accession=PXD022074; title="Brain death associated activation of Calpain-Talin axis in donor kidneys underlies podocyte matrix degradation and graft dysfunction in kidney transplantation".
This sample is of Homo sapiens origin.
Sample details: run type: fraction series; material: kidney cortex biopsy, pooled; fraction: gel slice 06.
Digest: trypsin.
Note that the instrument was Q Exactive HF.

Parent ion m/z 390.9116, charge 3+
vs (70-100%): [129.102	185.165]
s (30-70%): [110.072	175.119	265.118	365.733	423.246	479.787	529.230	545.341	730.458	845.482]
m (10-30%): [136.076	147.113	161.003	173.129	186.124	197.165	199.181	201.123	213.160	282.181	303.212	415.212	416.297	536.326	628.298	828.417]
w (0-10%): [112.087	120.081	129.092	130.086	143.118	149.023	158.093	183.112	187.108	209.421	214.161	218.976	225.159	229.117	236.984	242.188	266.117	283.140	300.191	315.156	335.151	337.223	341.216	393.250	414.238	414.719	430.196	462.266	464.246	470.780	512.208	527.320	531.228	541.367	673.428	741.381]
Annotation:
175.119: y1 +R
303.212: y2 +K
416.297: y3 +I
545.341: y4 +E
337.223: y5^2 +K
730.458: y6 +G
365.733: y6^2
845.482: y7 +D
423.246: y7^2
479.787: y8^2 +L
536.326: y9^2 +L
213.160: b2 +VL
158.093: y1-NH3
414.238: y7-H2O^2
470.780: y8-H2O^2
185.165: a2
186.124: int GK
201.123: int LD-CO
229.117: int LD
430.196: int DGKE
112.087: imm R-NH3
214.161: b2 isotope
Peptide call: VLLDGKEIKR (99%)
PTMs: none | Share of listed intensity explained: 51% | From protein: ATP-dependent translocase ABCB1 (ABCB1, P08183) | Position in protein: 1094-1103 | Protein's organism: Homo sapiens
Probable co-eluting peptide: KLVSIVHGC(+57.02)R, 3+, precursor 390.23. Ions: b2 242.188, y2 335.151, y4 529.230, b5 541.367, y5 628.298, y6 741.381, y7 828.417